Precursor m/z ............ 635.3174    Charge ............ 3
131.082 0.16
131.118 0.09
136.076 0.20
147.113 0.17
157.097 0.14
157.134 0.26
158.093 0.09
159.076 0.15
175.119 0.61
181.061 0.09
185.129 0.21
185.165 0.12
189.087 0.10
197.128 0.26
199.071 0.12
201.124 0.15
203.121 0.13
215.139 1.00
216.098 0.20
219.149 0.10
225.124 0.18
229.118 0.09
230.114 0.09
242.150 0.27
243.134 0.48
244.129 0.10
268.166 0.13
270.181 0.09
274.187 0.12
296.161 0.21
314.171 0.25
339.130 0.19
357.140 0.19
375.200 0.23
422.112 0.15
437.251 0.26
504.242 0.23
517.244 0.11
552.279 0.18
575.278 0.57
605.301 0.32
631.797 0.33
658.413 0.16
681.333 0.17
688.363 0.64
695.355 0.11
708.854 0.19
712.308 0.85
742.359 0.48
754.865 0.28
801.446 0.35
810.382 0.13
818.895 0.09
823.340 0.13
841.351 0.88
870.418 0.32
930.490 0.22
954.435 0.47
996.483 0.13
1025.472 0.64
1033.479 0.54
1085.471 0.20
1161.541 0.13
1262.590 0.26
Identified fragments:
175.119  y1 +R
375.200  y3 +AE
504.242  y4 +E
575.278  y5 +A
688.363  y6 +L
801.446  y7 +I
930.490  y8 +E
708.854  y13^2
158.093  y1-17
199.071  b2-18
357.140  b4-18
1085.471  b11-18
189.087  a2
296.161  LAE-18 internal
314.171  LAE internal
Possible identities:
1. ESGTIDGADKEILAEAER	strong
Precursor mass error: +7.0 ppm
Explained intensity: 26%
Bonds covered: 8 of 17
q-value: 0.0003
Taxon: Dicentrarchus labrax
Precursor neutral mass: 1902.930 Da
Stretches of unproven order: E1-I5, D6-K10, A16-E17

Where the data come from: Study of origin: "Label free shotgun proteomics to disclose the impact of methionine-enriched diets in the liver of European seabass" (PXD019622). Sample species: Dicentrarchus labrax. Sample details: material: liver; time: 85 days of feeding. The proteins underwent trypsin digestion. Analysis was carried out on Q Exactive.